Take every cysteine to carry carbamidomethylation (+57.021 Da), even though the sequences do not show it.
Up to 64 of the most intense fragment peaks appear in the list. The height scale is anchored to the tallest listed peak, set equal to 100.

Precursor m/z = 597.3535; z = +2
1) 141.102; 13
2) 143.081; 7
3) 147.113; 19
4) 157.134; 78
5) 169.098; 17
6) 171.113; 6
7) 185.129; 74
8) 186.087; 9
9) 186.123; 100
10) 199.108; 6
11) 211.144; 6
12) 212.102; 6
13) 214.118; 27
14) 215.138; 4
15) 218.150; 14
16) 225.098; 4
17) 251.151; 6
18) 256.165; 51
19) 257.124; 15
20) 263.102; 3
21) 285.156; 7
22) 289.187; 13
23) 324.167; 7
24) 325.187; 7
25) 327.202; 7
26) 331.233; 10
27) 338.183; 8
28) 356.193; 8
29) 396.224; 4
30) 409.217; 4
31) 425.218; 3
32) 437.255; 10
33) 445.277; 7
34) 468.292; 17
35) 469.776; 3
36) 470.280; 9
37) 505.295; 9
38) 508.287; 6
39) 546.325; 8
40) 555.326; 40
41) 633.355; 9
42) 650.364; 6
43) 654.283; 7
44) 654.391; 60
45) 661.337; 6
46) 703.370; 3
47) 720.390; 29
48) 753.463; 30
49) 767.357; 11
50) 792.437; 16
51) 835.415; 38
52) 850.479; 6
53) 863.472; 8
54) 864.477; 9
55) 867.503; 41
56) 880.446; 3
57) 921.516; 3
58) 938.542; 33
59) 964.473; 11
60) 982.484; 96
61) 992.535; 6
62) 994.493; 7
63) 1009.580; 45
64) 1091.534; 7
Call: ALAANVVSHLAK
Confidence: 99%
Modifications: none | Elemental formula: C53H92N16O15 | Error: -0.3 ppm | Intensity explained: 67% | Bonds covered: 10 of 11 | Protein match: Elongation factor Ts (tsf, P61331) | Protein positions: 90-101 | Residues the ladder does not order: A1-L2
Labelled peaks:
- 143.081: internal AA
- 147.113: y1
- 157.134: a2
- 185.129: b2
- 186.087: internal AN
- 186.123: internal NV-CO
- 214.118: internal NV
- 218.150: y2
- 225.098: internal SH
- 251.151: internal HL
- 256.165: b3
- 257.124: internal AAN
- 285.156: internal ANV
- 324.167: internal VSH
- 327.202: b4
- 331.233: y3
- 338.183: internal SHL
- 356.193: internal AANV
- 409.217: internal SHLA
- 468.292: y4
- 469.776: y9²⁺
- 505.295: y10²⁺
- 555.326: y5
- 654.391: y6
- 753.463: y7
- 850.479: y8-NH3
- 863.472: b9
- 864.477: b9 iso1
- 867.503: y8
- 921.516: y9-NH3
- 938.542: y9
- 1009.580: y10

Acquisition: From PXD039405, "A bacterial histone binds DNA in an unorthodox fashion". Recorded for this sample: organism: Bdellovibrio bacteriovorus; material: cells; extract: whole cell extract; method: Q Exactive, HCD, 120 min gradient. Digest: trypsin. How were the ions fragmented? By HCD.